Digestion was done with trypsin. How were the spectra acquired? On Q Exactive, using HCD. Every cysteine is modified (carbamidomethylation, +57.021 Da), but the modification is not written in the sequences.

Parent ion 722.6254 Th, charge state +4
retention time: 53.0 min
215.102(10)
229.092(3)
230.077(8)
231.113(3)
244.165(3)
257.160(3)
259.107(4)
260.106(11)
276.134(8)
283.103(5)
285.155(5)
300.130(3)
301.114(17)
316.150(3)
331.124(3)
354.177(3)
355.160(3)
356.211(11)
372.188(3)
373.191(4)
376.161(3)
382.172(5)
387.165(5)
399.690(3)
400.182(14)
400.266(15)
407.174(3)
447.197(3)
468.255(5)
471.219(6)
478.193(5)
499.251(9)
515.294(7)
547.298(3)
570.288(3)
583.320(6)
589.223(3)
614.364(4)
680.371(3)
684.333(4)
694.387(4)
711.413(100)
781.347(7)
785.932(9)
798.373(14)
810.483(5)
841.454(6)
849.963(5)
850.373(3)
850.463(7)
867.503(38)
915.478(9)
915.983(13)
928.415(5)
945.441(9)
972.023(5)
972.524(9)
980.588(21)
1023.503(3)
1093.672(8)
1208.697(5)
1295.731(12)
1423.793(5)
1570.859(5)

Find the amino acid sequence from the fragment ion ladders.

Precursor m/z = 722.6254, charge = 4+, neutral mass = 2886.472 Da.

Here is the y series, read from the C-terminus and starting from water plus a proton (19.018):
y2 244.165: +225.147 = a gap that fits K + P (order open)
y3 400.266: +156.101 = R
y4 515.294: +115.028 = D
y5 614.364: +99.070 = V
y6 711.413: +97.049 = P
y7 810.483: +99.070 = V
y8 867.503: +57.020 = G
y9 980.588: +113.085 = L/I
y10 1093.672: +113.084 = L/I
y11 1208.697: +115.025 = D
y12 1295.731: +87.034 = S
y13 1423.793: +128.062 = Q
y14 1570.859: +147.066 = F
Intact peptide (MH+) less the final y ion: 1316.62 = a stretch that the mass alone does not identify

Reading the b ions from the N-terminus, with a proton (1.007) as the start:
b2 215.102: +214.095 = a gap that fits D + V (order open)
b ion 400.182: +185.080 = a gap that fits A + N, or G + Q (order open)
b ion 499.251: +99.069 = V
b ion 570.288: +71.037 = A
b ion 684.333: +114.045 = N
b ion 798.373: +114.040 = N
b ion 945.441: +147.068 = F

b 945.441 plus y 1570.859 differs from the neutral mass plus two protons by 372.19 = a stretch that the mass alone does not identify

What the steps support is [214.095][185.080]VANNF[372.19]FQSDLLGVPVDR[225.147]; they leave the rest open. Read L as L or I.

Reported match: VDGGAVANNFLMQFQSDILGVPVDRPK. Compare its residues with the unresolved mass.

214.095 Da is VD, whose residues add up to 214.095.
185.080 Da is GGA, whose residues add up to 185.080.
372.19 Da is LMQ, whose residues add up to 372.183.
225.147 Da is PK, whose residues add up to 225.148.
The whole peptide comes to 2886.470 Da, against 2886.472 measured.

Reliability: 99%
Peaks accounted for: 215.10 b2, 229.09 internal NN, 230.08 internal DGG, 244.17 y2, 260.11 internal MQ, 276.13 internal QF, 285.16 internal VAN, 300.13 internal ANN, 301.11 internal DGGA, 316.15 internal SDI, 331.12 internal QSD, 356.21 y6^2, 372.19 a5, 373.19 internal LMQ, 376.16 internal NNF, 382.17 b5-H2O, 400.18 b5, 400.27 y3, 407.17 internal MQF, 447.20 internal ANNF, 468.26 internal PVDR, 478.19 internal FQSD, 499.25 b6, 515.29 y4, 570.29 b7, 614.36 y5, 684.33 b8, 694.39 y6-NH3, 711.41 y6, 781.35 b9-NH3, 785.93 y14^2, 798.37 b9, 810.48 y7, 841.45 y15-NH3^2, 849.96 y15^2, 850.46 y15^2 M+1, 867.50 y8, 915.48 y16^2, 915.98 y16^2 M+1, 928.42 b10-NH3, 945.44 b10, 972.02 y17^2, 972.52 y17^2 M+1, 980.59 y9, 1093.67 y10, 1208.70 y11, 1295.73 y12, 1423.79 y13, 1570.86 y14